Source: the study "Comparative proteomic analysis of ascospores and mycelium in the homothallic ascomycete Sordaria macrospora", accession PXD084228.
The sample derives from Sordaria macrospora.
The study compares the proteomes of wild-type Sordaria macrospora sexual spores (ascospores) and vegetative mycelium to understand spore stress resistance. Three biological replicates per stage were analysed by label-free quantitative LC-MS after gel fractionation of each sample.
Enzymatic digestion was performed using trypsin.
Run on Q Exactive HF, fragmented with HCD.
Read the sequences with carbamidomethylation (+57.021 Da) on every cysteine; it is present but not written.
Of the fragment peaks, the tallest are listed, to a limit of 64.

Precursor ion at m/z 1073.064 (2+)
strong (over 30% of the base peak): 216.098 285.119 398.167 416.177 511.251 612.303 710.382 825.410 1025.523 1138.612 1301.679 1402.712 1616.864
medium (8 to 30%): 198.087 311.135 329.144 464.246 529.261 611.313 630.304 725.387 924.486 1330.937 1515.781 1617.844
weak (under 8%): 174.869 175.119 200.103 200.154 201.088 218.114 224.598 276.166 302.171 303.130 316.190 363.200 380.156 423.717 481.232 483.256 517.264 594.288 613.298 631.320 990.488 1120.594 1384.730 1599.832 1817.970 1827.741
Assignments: 175.119 -> y1 | 276.166 -> y2 | 363.200 -> y3 | 464.246 -> y4 | 611.313 -> y5 | 710.382 -> y6 | 825.410 -> y7 | 924.486 -> y8 | 1025.523 -> y9 | 1138.612 -> y10 | 1301.679 -> y11 | 1402.712 -> y12 | 1515.781 -> y13 | 1616.864 -> y14 | 201.088 -> b2 | 329.144 -> b3 | 416.177 -> b4 | 529.261 -> b5 | 630.304 -> b6 | 1120.594 -> b10 | 594.288 -> y5-NH3 | 1384.730 -> y12-H2O | 1599.832 -> y14-NH3 | 311.135 -> b3-H2O | 398.167 -> b4-H2O | 511.251 -> b5-H2O | 612.303 -> b6-H2O | 725.387 -> b7-H2O | 990.488 -> b9-NH3 | 198.087 -> int. SQ-H2O | 216.098 -> int. SQ | 285.119 -> int. SQS-H2O | 302.171 -> int. SIT | 303.130 -> int. SQS
Call: (ac)-ASQSITLTYLTVDVFTSTR
Confidence in the match: confident
Formula: C95H153N23O33
Matched intensity: 90%
Bonds covered: 17 of 18
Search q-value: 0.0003
Source protein: Diaminopimelate epimerase-like protein (SMACR_02057, A0A8S8ZXI9)